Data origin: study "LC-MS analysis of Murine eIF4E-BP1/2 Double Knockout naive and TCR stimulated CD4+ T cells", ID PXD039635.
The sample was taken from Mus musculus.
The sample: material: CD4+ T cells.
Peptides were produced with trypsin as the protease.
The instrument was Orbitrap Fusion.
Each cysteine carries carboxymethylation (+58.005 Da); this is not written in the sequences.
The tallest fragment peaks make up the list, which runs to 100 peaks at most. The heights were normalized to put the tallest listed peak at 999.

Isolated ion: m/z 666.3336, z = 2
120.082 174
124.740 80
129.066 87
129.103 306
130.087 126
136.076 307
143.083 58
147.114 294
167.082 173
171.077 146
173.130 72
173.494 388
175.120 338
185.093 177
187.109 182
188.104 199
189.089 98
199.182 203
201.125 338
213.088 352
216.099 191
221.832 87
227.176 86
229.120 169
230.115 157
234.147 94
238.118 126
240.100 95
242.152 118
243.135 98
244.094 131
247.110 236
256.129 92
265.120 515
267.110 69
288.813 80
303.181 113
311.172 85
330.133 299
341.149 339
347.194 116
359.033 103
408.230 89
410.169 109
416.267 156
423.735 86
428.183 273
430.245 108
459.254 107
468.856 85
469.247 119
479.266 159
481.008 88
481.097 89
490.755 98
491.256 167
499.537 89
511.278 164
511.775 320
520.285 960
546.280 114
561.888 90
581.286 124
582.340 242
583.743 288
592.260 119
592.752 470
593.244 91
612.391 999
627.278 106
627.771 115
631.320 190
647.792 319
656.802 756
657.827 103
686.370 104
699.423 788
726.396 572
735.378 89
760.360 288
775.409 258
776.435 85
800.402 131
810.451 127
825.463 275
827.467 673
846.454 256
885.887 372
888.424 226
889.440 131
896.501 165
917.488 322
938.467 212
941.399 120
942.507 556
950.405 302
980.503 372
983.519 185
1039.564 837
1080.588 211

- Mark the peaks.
  175.120 = y1+ +R | 303.181 = y2+ +Q | 416.267 = y3+ +L | 612.391 = y5+ +PV | 699.423 = y6+ +S | 942.507 = y8+ +DQ | 1039.564 = y9+ +P | 520.285 = y9++ | 810.451 = y7-NH3+ | 511.278 = y9-H2O++ | 511.775 = y9-NH3++ | 265.120 = a2+ | 657.827 = precursor-NH3++ | 341.149 = internal PDQ | 428.183 = internal PDQS | 136.076 = imm Y

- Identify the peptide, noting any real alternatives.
  EYPDQSPVLQR
Assignment confidence: 99%

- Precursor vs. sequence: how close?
  m/z (calc) = 666.3331; error = +0.7 ppm.

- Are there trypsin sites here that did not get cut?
  No missed cleavages.

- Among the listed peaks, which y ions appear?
  y1, y2, y3, y5, y6, y8 and y9.